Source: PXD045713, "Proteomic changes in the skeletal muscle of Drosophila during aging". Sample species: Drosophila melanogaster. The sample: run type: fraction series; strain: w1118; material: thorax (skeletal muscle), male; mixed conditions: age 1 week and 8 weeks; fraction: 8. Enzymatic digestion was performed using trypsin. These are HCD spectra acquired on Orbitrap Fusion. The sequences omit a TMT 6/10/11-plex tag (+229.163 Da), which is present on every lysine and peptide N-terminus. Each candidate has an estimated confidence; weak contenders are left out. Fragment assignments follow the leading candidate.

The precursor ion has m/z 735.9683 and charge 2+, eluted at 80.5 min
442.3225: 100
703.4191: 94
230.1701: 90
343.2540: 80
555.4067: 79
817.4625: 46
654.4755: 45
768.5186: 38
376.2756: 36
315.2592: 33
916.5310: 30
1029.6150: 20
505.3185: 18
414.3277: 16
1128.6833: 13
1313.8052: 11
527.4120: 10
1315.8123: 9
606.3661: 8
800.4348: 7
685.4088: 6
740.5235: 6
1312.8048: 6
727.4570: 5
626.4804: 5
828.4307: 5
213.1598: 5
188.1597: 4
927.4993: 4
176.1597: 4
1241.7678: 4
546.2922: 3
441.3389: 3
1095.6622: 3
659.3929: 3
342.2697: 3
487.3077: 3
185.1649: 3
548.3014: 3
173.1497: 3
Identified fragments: y(1)+ 376.2756, y(2)+ 505.3185, y(3)+ 606.3661, y(4)+ 703.4191, y(5)+ 817.4625, y(6)+ 916.5310, y(7)+ 1029.6150, y(8)+ 1128.6833, b(1)+ 343.2540, b(2)+ 442.3225, b(3)+ 555.4067, b(4)+ 654.4755, b(5)+ 768.5186, b(8)+ 1095.6622, y(2)-H2O+ 487.3077, y(4)-H2O+ 685.4088, y(5)-NH3+ 800.4348, a(1)+ 315.2592, a(2)+ 414.3277, a(3)+ 527.4120, a(4)+ 626.4804, a(5)+ 740.5235, precursor-NH3++ 727.4570, VI-CO internal 185.1649, VI internal 213.1598, intact tag 230.1701
First choice: LVIVNPTEK (prob. 99%)
PTMs: only the fixed ones; Backbone bonds with an ion: 8 of 8; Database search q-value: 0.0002; Source protein: Stretchin-Mlck, isoform U (Strn-Mlck, A0A0B4KG35); Location: 5943-5951; Protein's organism: Drosophila melanogaster; Measured neutral mass: 1469.922 Da; Order not shown by the fragments: none